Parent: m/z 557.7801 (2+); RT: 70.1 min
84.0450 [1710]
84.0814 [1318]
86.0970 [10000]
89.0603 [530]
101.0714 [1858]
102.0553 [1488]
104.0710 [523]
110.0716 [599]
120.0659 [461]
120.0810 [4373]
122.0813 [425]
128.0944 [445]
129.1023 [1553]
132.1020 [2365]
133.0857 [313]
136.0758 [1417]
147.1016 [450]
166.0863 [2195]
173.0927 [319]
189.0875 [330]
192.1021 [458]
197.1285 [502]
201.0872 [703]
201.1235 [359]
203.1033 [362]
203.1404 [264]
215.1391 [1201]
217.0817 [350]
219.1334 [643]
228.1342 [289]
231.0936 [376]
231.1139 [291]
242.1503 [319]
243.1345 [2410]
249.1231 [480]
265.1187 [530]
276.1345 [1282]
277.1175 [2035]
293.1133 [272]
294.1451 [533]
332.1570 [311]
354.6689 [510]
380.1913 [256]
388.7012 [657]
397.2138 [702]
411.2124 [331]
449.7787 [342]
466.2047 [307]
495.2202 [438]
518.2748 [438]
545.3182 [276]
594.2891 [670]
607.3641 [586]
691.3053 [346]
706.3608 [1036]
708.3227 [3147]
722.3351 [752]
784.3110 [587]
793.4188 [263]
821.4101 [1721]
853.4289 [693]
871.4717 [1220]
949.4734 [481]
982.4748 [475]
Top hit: LEHDVNIQF [near certain]
Molecular formula: C50H75N13O16; Precursor mass error: +0.2 ppm; Bond coverage: 7 of 8; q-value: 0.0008; Measured neutral mass: 1113.546 Da
Peak labels: {"166.09": "y1", "294.15": "y2", "243.13": "b2", "380.19": "b3", "495.22": "b4", "594.29": "b5", "354.67": "b6^2+", "821.41": "b7", "411.21": "b7^2+", "949.47": "b8", "276.13": "y2-H2O", "277.12": "y2-NH3", "691.31": "b6-NH3", "215.14": "a2", "793.42": "a7", "228.13": "internal NI", "242.15": "internal IQ", "466.20": "internal HDVN", "84.05": "Imm-E-H2O", "86.10": "Imm-L/I", "101.07": "Imm-Q", "102.06": "Imm-E", "110.07": "Imm-H", "120.08": "Imm-F"}

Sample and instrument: Taxon: Homo sapiens. Sample details: strain: HMy2.C1R transfected with HLA-B*40:02; material: B lymphoblastoid cells; extract: HLA class I-bound peptides (W6/32 immunoaffinity, acid elution). The workflow contained no protease digestion step. Instrument: Q Exactive; fragmentation: HCD.